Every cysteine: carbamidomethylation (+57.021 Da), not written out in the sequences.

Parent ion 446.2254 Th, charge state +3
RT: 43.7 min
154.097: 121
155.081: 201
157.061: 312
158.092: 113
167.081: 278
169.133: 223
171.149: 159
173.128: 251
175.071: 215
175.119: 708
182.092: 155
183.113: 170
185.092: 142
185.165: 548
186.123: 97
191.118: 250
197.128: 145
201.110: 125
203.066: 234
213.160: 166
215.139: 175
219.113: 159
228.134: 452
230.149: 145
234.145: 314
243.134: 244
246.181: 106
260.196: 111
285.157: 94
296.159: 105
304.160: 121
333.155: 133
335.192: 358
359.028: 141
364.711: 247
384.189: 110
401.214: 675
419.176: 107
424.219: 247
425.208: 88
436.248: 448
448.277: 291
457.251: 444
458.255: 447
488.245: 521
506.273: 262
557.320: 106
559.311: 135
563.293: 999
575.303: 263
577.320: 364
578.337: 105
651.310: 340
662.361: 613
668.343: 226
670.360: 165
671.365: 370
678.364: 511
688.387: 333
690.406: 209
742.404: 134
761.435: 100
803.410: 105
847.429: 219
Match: EMTKPVYSPER [99%]
Modified residues: none; Molecular formula: C58H93N15O19S; Monoisotopic mass: 1335.6493 Da; Share of listed intensity explained: 21%; Bond coverage: 6 of 10; From protein: tRNA (cytidine/uridine-2'-O-)-methyltransferase TrmJ (trmJ, Q5LRS0); Position in protein: 89-99; Taxon: Ruegeria pomeroyi; Order taken from the database: E1-K4, P5-V6
Peaks accounted for: y1 at 175.119; y2 at 304.160; y3 at 401.214; y3²⁺ at 201.110; y4 at 488.245; y5 at 651.310; y7 at 847.429; y7²⁺ at 424.219; b7²⁺ at 425.208; y1-NH3 at 158.092; y3-NH3 at 384.189; b6-H2O at 668.343
Looks chimeric with: GAVVGPYAR, charge 2, m/z 445.25; its peaks: b3 at 228.134; y4 at 506.273; y5 at 563.293; y6 at 662.361; y7 at 761.435

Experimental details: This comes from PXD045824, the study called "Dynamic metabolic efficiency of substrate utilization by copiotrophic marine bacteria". Organisms in this study: Alteromonas macleodii and Ruegeria pomeroyi DSS-3. Experimental condition: strain: DSS-3; material: cells; medium: glucose + acetate. The digest was prepared with trypsin. What were the spectra measured on? Orbitrap Fusion.